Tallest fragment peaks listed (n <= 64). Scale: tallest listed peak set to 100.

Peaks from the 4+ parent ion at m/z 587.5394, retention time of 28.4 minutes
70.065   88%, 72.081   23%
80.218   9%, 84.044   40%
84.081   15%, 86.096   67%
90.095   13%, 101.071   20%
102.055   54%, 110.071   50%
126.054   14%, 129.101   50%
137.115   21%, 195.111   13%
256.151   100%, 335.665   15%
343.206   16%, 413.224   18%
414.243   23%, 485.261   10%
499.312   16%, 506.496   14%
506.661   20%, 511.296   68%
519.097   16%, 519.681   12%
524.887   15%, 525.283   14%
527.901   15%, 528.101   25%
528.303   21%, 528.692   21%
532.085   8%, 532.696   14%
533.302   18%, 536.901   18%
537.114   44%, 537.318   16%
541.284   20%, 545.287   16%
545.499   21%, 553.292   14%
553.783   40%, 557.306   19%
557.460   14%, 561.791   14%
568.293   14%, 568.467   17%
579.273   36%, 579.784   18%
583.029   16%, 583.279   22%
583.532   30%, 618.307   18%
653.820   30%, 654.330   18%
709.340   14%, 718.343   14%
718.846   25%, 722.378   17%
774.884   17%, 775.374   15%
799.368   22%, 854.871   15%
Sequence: RQQQEELEAEHGTGDKPAAPR, 0.99
Mods: none
Chemical formula: C96H155N33O36
Precursor error: -1.2 ppm
Explained intensity: 54%
Backbone bonds with an ion: 13 of 20
Species: Homo sapiens
Observed mass: 2346.128 Da
Marked peaks: y5²⁺ at 256.15, immonium P at 70.07, y5 at 511.30, immonium L/I at 86.10, immonium E at 102.06, immonium H at 110.07, y11²⁺ at 553.78, immonium E-H2O at 84.04, p-NH3⁴⁺ isotope at 583.53, y13²⁺ at 653.82, y4 at 414.24, b6 at 799.37, p-NH3⁴⁺ at 583.28, immonium Q at 101.07, b4 at 541.28, y12²⁺ at 618.31, b3 at 413.22, y15²⁺ at 774.88, y3 at 343.21, p-H2O⁴⁺ at 583.03, immonium K-NH3 at 84.08, b5²⁺ at 335.67, b15²⁺ at 854.87, y14²⁺ at 718.34, y14-H2O²⁺ at 709.34, y10²⁺ at 485.26

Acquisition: Organism of origin: Homo sapiens. Recorded for this sample: strain: U2OS; material: cells; extract: membrane fraction; method: SILAC labelling, Q Exactive. These are HCD spectra.